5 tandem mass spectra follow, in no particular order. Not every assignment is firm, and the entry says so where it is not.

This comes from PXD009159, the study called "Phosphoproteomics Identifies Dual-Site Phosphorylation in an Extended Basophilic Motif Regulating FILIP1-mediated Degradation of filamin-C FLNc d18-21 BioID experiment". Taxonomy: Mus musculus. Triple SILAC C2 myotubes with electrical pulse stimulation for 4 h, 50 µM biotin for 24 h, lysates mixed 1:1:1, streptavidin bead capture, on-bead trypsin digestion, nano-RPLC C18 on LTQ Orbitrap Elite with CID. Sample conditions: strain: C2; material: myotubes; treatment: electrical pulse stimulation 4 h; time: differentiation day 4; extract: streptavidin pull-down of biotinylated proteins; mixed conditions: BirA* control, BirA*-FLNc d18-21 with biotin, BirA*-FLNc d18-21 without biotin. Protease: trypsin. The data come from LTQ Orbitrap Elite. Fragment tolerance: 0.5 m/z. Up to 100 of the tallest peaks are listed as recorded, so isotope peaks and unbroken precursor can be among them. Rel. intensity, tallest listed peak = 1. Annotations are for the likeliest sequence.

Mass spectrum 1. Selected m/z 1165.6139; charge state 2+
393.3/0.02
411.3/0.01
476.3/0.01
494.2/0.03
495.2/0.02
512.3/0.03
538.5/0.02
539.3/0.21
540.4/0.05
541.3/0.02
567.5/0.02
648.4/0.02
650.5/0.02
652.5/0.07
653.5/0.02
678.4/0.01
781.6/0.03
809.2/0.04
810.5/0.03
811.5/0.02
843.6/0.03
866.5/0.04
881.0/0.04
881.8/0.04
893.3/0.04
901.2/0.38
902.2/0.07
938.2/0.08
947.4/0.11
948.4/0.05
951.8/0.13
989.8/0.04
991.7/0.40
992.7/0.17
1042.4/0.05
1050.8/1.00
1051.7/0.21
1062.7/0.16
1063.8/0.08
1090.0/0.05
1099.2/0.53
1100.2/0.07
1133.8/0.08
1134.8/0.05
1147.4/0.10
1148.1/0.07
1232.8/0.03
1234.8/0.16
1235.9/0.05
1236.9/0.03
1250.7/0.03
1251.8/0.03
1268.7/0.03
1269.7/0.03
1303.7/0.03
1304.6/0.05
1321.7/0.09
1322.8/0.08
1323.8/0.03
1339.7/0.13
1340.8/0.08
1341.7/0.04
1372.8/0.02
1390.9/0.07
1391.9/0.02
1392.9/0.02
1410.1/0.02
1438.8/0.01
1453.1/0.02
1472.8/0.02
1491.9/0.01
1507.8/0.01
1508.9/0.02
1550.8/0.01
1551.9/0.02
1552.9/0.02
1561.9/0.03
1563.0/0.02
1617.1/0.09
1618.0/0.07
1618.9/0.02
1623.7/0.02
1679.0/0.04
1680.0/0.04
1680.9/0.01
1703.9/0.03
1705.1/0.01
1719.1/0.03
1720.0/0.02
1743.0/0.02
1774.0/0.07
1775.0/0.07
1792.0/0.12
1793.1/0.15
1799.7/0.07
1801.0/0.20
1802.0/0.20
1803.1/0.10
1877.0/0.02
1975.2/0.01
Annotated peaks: 539.3: y5+, 652.5: y6+, 781.6: y7+, 991.7: y9+, 1062.7: y10+, 1133.8: y11+, 567.5: y11++, 1234.8: y12+, 1390.9: y14+, 1617.1: y16+, 809.2: y16++, 1703.9: y17+, 1801.0: y18+, 901.2: y18++, 951.8: y19++, 1050.8: y21++, 1268.7: b13+, 1339.7: b14+, 1679.0: b17+, 1792.0: b18+, 1372.8: y14-H2O+, 512.3: b5-H2O+, 1250.7: b13-H2O+, 1321.7: b14-H2O+, 1774.0: b18-H2O+, 540.4: y5+ iso1, 653.5: y6+ iso1, 992.7: y9+ iso1, 1063.8: y10+ iso1, 1134.8: y11+ iso1, 1235.9: y12+ iso1, 1251.8: b13-H2O+ iso1, 1322.8: b14-H2O+ iso1, 1340.8: b14+ iso1, 1391.9: y14+ iso1, 1618.0: y16+ iso1, 1680.0: b17+ iso1, 1705.1: y17+ iso1, 1775.0: b18-H2O+ iso1, 1793.1: b18+ iso1, 1802.0: y18+ iso1
Peptide call: ETPTTPSPEGVTAAPLEIPISSK(+8), firm
Theoretical neutral mass: 2329.2144 Da; Bonds covered: 13 of 22; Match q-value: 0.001

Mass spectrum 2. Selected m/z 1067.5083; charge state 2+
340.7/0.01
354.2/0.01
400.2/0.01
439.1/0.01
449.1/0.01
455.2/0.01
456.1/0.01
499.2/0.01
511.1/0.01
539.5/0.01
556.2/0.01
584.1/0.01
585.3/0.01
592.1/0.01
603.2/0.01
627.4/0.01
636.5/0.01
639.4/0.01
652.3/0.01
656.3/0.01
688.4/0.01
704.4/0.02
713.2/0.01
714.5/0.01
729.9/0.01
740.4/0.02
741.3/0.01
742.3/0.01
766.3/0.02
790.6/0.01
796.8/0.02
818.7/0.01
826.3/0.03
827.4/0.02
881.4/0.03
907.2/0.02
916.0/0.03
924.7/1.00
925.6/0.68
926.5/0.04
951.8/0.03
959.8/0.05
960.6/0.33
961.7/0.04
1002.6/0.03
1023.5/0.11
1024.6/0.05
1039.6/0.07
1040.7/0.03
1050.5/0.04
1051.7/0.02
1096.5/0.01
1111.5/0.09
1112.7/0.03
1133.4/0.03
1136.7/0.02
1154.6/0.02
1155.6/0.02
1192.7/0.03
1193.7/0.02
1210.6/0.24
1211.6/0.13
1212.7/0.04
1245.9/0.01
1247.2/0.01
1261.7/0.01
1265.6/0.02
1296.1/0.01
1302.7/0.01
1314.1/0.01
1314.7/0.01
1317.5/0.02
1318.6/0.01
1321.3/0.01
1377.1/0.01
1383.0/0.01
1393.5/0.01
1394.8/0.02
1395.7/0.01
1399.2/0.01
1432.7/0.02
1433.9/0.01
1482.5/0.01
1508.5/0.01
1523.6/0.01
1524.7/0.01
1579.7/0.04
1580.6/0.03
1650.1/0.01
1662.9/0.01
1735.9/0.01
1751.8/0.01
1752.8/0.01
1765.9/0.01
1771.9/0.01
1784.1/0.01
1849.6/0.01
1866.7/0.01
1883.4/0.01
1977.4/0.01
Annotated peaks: 1023.5: y10+, 1136.7: y11+, 1394.8: y13+, 960.6: y18++, 1111.5: b10+, 1210.6: b11+, 916.0: y17-H2O++, 1192.7: b11-H2O+, 924.7: y9+ or y17++, 1024.6: y10+ iso1, 1193.7: b11-H2O+ iso1, 1211.6: b11+ iso1, 1395.7: y13+ iso1
Peptide call: DVAPPMEEEIVPGNDTTSPK(+8), good
Theoretical neutral mass: 2133.0027 Da; Bonds covered: 5 of 19; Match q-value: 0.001

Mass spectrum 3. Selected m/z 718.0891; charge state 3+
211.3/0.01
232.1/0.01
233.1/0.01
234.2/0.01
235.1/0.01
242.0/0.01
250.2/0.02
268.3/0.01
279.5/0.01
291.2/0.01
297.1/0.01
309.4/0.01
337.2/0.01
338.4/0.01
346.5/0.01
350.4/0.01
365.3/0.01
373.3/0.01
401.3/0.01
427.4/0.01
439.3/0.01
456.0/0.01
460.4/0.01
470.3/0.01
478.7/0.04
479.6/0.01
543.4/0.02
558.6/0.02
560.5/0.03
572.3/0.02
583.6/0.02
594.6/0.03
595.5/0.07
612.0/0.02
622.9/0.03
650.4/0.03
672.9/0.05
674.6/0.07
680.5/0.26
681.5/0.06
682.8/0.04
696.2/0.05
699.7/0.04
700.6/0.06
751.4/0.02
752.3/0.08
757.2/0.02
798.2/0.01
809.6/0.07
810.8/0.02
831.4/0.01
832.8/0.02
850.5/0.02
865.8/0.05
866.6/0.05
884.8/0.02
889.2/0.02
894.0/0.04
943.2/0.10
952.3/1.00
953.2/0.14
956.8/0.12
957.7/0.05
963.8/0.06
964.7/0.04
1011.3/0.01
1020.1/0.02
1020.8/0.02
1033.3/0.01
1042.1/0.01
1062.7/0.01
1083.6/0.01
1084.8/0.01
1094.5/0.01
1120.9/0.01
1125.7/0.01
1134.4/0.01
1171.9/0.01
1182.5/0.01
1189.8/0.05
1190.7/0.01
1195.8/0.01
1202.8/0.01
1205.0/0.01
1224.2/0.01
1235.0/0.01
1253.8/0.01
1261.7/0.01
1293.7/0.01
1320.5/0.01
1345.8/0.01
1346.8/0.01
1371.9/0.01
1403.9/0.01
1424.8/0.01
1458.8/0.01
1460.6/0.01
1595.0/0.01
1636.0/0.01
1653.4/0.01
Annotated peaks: 558.6: y5+, 956.8: y9+, 478.7: y9++, 1189.8: y11+, 595.5: y11++, 752.3: y14++, 809.6: y15++, 952.3: y18++, 680.5: y19+++, 650.4: b6+, 850.5: b8+, 963.8: b9+, 943.2: y18-H2O++, 957.7: y9+ iso1, 964.7: b9+ iso1, 1190.7: y11+ iso1
Peptide call: IK(+8)GDLDISIPK(+8)PEGDLK(+8)GPK(+8), firm
Theoretical neutral mass: 2151.2457 Da; Bonds covered: 8 of 19; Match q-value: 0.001

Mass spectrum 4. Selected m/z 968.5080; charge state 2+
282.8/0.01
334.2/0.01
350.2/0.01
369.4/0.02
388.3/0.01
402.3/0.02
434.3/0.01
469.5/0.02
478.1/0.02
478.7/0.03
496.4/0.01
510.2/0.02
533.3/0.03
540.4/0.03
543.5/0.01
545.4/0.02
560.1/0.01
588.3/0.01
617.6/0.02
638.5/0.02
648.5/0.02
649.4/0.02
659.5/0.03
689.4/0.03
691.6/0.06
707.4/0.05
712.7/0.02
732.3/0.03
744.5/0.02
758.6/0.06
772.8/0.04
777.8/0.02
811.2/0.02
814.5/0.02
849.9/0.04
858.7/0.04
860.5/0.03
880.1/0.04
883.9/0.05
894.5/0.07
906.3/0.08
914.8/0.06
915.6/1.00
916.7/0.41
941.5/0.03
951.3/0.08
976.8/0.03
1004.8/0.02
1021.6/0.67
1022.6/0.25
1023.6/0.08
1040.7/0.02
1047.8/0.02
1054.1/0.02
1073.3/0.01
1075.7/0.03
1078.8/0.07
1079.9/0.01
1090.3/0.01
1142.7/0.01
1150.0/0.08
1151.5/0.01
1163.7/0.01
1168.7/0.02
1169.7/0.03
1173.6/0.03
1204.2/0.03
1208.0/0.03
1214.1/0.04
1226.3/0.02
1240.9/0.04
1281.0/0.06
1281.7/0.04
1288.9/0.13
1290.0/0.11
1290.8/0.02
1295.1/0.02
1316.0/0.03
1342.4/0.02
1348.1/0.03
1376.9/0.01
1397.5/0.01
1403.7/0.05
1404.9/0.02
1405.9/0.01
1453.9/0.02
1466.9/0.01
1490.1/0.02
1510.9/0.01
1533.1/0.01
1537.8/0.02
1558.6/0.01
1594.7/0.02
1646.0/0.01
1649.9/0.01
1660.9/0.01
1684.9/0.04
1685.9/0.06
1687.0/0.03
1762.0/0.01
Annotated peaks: 915.6: y9+, 1078.8: y10+, 1288.9: y12+, 1403.7: y13+, 533.3: b5+, 648.5: b6+, 858.7: b8+, 1021.6: b9+, 1537.8: b15+, 1684.9: b16+, 916.7: y9+ iso1, 1022.6: b9+ iso1, 1079.9: y10+ iso1, 1290.0: y12+ iso1
Peptide call: AVYAQDPLYPPGPPAFPK(+8), fair

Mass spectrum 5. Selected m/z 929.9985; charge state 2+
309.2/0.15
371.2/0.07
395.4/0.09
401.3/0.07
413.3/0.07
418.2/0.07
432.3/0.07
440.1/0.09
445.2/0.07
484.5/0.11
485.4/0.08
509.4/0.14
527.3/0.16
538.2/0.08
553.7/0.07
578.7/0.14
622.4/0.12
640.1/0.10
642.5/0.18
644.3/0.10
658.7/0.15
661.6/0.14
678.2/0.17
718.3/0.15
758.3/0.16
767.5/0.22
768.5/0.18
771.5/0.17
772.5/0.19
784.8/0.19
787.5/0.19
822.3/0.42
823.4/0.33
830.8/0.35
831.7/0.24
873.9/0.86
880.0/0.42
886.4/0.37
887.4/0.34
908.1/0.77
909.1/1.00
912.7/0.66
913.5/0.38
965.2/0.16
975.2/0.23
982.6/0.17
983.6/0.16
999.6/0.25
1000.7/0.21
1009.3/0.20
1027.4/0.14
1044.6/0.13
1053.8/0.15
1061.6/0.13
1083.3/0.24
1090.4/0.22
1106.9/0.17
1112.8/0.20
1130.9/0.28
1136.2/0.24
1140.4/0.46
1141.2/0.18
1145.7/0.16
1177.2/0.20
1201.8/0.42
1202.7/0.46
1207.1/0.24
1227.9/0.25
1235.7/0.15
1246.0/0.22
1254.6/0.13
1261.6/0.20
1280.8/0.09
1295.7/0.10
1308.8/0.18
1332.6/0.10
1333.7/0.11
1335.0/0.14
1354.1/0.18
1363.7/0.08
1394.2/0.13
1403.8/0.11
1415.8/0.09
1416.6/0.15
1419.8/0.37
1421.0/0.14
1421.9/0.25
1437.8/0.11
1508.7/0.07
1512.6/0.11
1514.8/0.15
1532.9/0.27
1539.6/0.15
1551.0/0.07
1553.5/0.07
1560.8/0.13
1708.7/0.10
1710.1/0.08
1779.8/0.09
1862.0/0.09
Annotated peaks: 771.5: y7+, 999.6: y9+, 1201.8: y11+, 1419.8: y13+, 1532.9: y14+, 830.8: y15++, 527.3: b5+, 1551.0: b14+, 982.6: y9-NH3+, 509.4: b5-H2O+, 309.2: b3-H2O+ or y3+
Peptide call: TPQISMSDIDLNVK(+8)GPK(+8), firm
Theoretical neutral mass: 1857.9841 Da; Bonds covered: 8 of 16; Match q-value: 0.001